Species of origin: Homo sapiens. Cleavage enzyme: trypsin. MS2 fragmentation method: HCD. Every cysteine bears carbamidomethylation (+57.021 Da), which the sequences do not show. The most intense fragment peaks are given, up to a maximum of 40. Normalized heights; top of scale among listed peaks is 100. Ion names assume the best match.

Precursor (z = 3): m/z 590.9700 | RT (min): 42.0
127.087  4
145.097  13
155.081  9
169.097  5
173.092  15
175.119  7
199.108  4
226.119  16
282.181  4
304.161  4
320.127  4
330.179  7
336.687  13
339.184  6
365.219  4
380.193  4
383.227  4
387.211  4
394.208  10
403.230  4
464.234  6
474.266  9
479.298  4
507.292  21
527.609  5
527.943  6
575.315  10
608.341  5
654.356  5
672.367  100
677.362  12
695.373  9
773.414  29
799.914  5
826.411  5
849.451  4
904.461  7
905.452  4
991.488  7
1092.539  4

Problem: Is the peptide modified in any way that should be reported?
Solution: No reportable modification.

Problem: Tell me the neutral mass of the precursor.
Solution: A neutral mass of 1769.888 Da follows from (m/z − 1.00728) × 3.

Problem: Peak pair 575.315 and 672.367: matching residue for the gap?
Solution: Here the gap is 97.052, a match for proline (P) with its residue mass of 97.053.

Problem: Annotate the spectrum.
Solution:
  175.12 y1 +R
  304.16 y2 +E
  403.23 y3 +V
  474.27 y4 +A
  575.32 y5 +T
  672.37 y6 +P
  336.69 y6^2+
  773.41 y7 +T
  387.21 y7^2+
  904.46 y8 +M
  991.49 y9 +S
  1092.54 y10 +T
  799.91 y16^2+
  173.09 b2 +AT
  654.36 y6-H2O
  155.08 b2-H2O
  380.19 b5-H2O
  849.45 b10-H2O
  145.10 a2
  169.10 int. AP
  199.11 int. TP
  226.12 int. PGA
  282.18 int. PAL
  320.13 int. TSM
  383.23 int. PALT
  394.21 int. PGAPA
  507.29 int. PGAPAL

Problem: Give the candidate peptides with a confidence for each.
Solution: ATPGAPALTSMTPTAVER
Assignment confidence: 99%

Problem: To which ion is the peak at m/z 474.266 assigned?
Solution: The identity of the m/z 474.266 peak is y4: the last 4 residues (AVER), charge 1+.

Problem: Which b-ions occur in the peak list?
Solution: b2.